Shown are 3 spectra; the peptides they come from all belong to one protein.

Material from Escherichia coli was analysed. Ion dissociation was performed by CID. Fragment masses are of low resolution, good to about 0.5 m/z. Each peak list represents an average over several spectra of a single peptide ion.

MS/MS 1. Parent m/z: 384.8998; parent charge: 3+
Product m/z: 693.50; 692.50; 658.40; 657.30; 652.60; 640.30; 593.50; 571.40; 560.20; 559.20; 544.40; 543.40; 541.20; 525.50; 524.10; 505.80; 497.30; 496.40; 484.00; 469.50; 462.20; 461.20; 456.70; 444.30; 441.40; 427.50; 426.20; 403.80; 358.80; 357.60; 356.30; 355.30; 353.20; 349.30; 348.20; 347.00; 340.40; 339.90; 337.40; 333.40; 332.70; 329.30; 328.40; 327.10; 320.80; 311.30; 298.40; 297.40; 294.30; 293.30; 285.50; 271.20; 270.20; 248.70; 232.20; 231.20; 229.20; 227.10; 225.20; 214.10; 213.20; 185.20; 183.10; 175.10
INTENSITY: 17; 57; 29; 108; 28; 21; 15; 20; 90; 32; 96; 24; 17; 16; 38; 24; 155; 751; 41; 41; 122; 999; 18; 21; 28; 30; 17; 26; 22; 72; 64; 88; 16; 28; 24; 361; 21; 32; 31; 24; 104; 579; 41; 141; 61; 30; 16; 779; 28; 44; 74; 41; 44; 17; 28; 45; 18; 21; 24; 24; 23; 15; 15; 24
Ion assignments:
| m/z | ion |
|---|---|
| 175.10 | y1 +R |
| 461.20 | y4 +NDG |
| 560.20 | y5 +V |
| 657.30 | y6 +P |
| 329.30 | y6^2+ |
| 270.20 | b2 +RI |
| 496.40 | b4 +IL |
| 297.40 | b5^2+ +P |
| 692.50 | b6 +V |
| 347.00 | b6^2+ |
| 403.80 | b7^2+ +N |
| 214.10 | y2-H2O |
| 355.30 | a3 |
| 462.20 | y4 isotope |
| 497.30 | b4 isotope |
| 658.40 | y6 isotope |
| 693.50 | b6 isotope |
Top hit: RIILPVNDGR (confidence 99%)

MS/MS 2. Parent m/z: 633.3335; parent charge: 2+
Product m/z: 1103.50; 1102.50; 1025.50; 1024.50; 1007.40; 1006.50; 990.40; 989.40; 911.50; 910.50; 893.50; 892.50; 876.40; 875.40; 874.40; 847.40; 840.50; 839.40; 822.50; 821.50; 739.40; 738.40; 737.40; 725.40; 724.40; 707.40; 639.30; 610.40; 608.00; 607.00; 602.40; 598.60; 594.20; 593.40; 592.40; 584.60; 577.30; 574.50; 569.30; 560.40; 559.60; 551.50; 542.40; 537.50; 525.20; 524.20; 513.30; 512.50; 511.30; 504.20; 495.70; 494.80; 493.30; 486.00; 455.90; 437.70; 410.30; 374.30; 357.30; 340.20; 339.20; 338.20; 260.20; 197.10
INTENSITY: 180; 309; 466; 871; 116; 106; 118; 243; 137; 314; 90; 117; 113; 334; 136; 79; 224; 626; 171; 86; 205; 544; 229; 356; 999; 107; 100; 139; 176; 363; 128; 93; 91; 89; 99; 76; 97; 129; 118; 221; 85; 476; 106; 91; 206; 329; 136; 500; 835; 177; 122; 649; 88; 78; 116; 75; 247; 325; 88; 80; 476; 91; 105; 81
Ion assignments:
| m/z | ion |
|---|---|
| 260.20 | y2 +LK |
| 374.30 | y3 +N |
| 511.30 | y4 +H |
| 610.40 | y5 +V |
| 724.40 | y6 +N |
| 839.40 | y7 +D |
| 910.50 | y8 +A |
| 455.90 | y8^2+ |
| 1024.50 | y9 +N |
| 569.30 | y10^2+ +I |
| 542.40 | b5 |
| 1006.50 | b9 |
| 493.30 | y4-H2O |
| 592.40 | y5-H2O |
| 707.40 | y6-NH3 |
| 338.20 | b3-H2O |
| 339.20 | b3-NH3 |
| 524.20 | b5-H2O |
| 639.30 | b6-NH3 |
| 737.40 | b7-H2O |
| 874.40 | b8-H2O |
| 875.40 | b8-NH3 |
| 437.70 | b8-H2O^2+ |
| 989.40 | b9-NH3 |
| 1102.50 | b10-NH3 |
| 560.40 | b10^2+ or y10-H2O^2+ |
| 892.50 | b8 or y8-H2O |
| 725.40 | y6 isotope |
| 840.50 | y7 isotope |
| 876.40 | b8-NH3 isotope |
| 911.50 | y8 isotope |
| 990.40 | b9-NH3 isotope |
| 1025.50 | y9 isotope |
| 1103.50 | b10-NH3 isotope |
Top hit: QINADNVHNLK (confidence 99%)

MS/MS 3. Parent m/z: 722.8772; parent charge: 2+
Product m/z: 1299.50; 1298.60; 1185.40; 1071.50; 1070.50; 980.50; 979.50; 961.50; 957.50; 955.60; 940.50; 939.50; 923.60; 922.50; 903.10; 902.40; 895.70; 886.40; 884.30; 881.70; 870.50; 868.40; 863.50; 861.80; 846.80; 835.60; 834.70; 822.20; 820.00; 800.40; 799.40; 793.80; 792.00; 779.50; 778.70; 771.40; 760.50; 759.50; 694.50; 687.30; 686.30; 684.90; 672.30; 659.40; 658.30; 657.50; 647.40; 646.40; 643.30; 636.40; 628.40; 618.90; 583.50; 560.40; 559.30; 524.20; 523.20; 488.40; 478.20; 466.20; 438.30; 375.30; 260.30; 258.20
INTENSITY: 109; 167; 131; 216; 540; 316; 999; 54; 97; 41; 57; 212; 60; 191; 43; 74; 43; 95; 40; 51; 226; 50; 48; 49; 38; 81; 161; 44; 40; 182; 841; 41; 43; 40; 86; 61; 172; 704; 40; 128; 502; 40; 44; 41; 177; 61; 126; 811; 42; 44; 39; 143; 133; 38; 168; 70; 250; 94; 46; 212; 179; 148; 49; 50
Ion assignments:
| m/z | ion |
|---|---|
| 260.30 | y2 +LK |
| 375.30 | y3 +D |
| 488.40 | y4 +L |
| 559.30 | y5 +A |
| 646.40 | y6 +S |
| 759.50 | y7 +I |
| 922.50 | y8 +Y |
| 979.50 | y9 +G |
| 583.50 | y10^2+ +W |
| 618.90 | y11^2+ +A |
| 466.20 | b4 |
| 523.20 | b5 +G |
| 686.30 | b6 +Y |
| 799.40 | b7 +I |
| 886.40 | b8 +S |
| 957.50 | b9 +A |
| 1070.50 | b10 +L |
| 1185.40 | b11 +D |
| 1298.60 | b12 +L |
| 628.40 | y6-H2O |
| 961.50 | y9-H2O |
| 868.40 | b8-H2O |
| 939.50 | b9-H2O |
| 771.40 | a7 |
| 658.30 | a6 or y12-H2O^2+ |
| 524.20 | b5 isotope |
| 560.40 | y5 isotope |
| 647.40 | y6 isotope |
| 687.30 | b6 isotope |
| 760.50 | y7 isotope |
| 800.40 | b7 isotope |
| 923.60 | y8 isotope |
| 980.50 | y9 isotope |
| 1071.50 | b10 isotope |
| 1299.50 | b12 isotope |
Top hit: Q(-17.03)PAWGYISALDLK (confidence 99%)

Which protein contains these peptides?
Quinoprotein glucose dehydrogenase (gcd, P15877).

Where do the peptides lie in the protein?
QINADNVHNLK (185-195), RIILPVNDGR (289-298), QPAWGYISALDLK (666-678).

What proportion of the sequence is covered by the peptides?
Coverage = 34/796 residues = 4%.